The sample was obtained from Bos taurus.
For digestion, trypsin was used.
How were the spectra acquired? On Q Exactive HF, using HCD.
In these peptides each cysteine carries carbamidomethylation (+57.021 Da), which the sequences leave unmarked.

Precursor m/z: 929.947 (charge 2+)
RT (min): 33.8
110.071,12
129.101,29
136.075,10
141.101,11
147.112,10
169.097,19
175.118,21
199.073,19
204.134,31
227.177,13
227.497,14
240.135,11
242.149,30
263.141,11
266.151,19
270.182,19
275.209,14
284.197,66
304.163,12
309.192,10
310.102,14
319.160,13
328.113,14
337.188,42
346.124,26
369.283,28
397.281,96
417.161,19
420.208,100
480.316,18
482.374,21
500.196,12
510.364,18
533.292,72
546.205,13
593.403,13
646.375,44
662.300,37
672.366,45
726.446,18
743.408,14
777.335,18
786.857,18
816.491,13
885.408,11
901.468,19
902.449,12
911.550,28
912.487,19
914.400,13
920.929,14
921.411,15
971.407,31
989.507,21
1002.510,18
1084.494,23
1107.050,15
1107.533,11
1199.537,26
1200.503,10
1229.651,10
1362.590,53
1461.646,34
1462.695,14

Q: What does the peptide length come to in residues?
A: Length: 17 residues.

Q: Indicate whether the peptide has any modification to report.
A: Nope.

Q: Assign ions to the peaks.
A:
175.12	y1
420.21	y3
662.30	y6
777.34	y7
914.40	y8
971.41	y9
1084.49	y10
1199.54	y11
1362.59	y12
1461.65	y13
270.18	b3
786.86	y14-NH3++
129.10	a2
920.93	parent-H2O++
110.07	immonium H
136.08	immonium Y

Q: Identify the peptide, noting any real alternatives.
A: GVIQVYDLGHDGQGMNR, near certain

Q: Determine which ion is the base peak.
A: Peak m/z 420.208 -> y3: the last 3 residues (MNR), charge 1+.

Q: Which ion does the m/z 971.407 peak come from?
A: Peak m/z 971.407 -> y9: the last 9 residues (GHDGQGMNR), charge 1+.

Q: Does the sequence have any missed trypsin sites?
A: Zero missed sites.